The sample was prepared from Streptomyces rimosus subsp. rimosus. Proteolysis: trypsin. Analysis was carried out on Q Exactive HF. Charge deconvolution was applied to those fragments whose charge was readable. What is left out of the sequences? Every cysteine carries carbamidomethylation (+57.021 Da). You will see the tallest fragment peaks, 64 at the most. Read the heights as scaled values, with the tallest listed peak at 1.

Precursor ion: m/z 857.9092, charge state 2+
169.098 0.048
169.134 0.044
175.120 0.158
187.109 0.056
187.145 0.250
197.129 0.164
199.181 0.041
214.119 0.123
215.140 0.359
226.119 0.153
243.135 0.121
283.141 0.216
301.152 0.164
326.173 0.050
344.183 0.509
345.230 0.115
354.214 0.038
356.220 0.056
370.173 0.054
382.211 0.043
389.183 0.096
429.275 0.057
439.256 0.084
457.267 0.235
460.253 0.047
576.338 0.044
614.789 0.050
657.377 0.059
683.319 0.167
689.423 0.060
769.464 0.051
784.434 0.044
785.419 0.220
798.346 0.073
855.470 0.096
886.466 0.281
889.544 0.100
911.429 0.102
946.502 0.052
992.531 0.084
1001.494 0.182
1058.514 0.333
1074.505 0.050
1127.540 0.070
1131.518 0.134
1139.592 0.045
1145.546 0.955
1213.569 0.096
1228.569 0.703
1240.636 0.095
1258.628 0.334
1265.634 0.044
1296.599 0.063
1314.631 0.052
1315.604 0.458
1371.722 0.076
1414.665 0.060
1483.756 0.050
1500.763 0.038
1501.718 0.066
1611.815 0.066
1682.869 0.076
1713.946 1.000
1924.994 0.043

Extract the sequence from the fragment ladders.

The precursor at m/z 857.9092 with charge 2+ has a neutral mass of 1713.804 Da.

y series (read from the C-terminus; start 19.018, water plus a proton):
y1 175.120: +156.102 = R
y 683.319: +508.199 = a gap, left open
y 798.346: +115.027 = D
y 911.429: +113.083 = L/I
y 1074.505: +163.076 = Y
y 1131.518: +57.013 = G
y 1228.569: +97.051 = P
y 1315.604: +87.035 = S
y 1414.665: +99.061 = V
MH+ exceeds the last y ion by 300.15, corresponding to a gap, left open

The b series is read from the N-terminus and starts from a proton (1.007):
b2 214.119: +213.112 = a gap that could be G + R, or N + V
b3 301.152: +87.033 = S

These steps get as far as (213.112 Da)SVSPGYLD(508.199 Da)R, leaving the gaps open. Each L may be isoleucine.

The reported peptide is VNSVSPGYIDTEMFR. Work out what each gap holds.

213.112 Da is VN, whose residues add up to 213.111.
508.199 Da is TEMF, whose residues add up to 508.199.
Total: 1713.803 Da calculated, 1713.804 Da from the precursor.

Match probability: 99%
Marked peaks:
m/z 175.12: y1
m/z 214.12: b2
m/z 283.14: b3-H2O
m/z 301.15: b3
m/z 382.21: b4-H2O
m/z 614.79: y10 2+
m/z 683.32: y5
m/z 798.35: y6
m/z 911.43: y7
m/z 1074.51: y8
m/z 1131.52: y9
m/z 1228.57: y10
m/z 1315.60: y11
m/z 1414.67: y12
m/z 1501.72: y13